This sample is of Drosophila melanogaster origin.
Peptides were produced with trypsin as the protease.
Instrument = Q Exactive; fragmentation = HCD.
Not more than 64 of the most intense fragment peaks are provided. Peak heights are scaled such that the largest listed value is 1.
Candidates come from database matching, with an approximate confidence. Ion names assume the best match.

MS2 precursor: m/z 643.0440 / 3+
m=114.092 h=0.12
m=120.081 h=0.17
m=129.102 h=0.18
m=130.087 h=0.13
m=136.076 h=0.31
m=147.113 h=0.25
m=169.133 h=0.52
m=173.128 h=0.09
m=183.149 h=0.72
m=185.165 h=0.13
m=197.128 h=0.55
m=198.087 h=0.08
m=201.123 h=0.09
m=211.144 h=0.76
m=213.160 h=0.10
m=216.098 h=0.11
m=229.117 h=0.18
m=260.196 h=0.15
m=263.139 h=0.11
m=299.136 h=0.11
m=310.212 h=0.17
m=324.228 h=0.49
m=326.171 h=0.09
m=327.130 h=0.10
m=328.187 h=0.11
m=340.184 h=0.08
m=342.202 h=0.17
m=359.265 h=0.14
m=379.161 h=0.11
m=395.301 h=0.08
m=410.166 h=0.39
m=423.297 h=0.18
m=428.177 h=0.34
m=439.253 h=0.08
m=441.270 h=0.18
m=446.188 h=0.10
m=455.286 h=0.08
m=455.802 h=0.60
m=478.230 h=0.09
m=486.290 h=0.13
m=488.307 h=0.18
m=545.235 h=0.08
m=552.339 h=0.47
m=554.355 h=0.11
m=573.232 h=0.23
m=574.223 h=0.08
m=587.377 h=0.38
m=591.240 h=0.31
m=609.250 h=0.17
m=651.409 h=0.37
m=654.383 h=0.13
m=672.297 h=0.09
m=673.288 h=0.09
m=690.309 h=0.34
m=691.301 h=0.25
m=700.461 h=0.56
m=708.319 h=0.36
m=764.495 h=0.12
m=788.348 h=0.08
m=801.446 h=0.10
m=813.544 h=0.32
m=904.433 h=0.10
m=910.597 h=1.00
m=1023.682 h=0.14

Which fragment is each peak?
129.102 (y1-H2O) | 130.087 (y1-NH3) | 136.076 (imm. Y) | 147.113 (y1) | 169.133 (int VP-CO) | 183.149 (int LP-CO) | 185.165 (int VL-CO) | 197.128 (int VP) | 198.087 (int TN-H2O) | 201.123 (int VE-CO) | 211.144 (int LP) | 213.160 (int VL) | 216.098 (int TN) | 229.117 (int VE) | 260.196 (y2) | 263.139 (int YV) | 310.212 (int PVL) | 324.228 (int LPL) | 327.130 (b3-H2O) | 328.187 (int VEV) | 342.202 (int IVE) | 359.265 (y3) | 379.161 (int NTY) | 423.297 (int VLPL) | 428.177 (b4-H2O) | 441.270 (int IVEV) | 446.188 (b4) | 455.286 (int LIVE) | 455.802 (y8++) | 478.230 (int NTYV) | 488.307 (y4) | 552.339 (int PLIVE) | 587.377 (y5) | 591.240 (b5-H2O) | 609.250 (b5) | 651.409 (int PLIVEV) | 690.309 (b6-H2O) | 700.461 (y6) | 708.319 (b6) | 788.348 (b7-NH3) | 813.544 (y7) | 904.433 (b8) | 910.597 (y8) | 1023.682 (y9)

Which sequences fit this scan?
1) ETNTYVPVLPLIVEVLK: 99%

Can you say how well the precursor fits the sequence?
The m/z calculates to 643.0432, so the error is +1.2 ppm.

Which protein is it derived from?
Nucleolar complex protein 2 (Noc2, Q9VIF0), residues 485 to 501.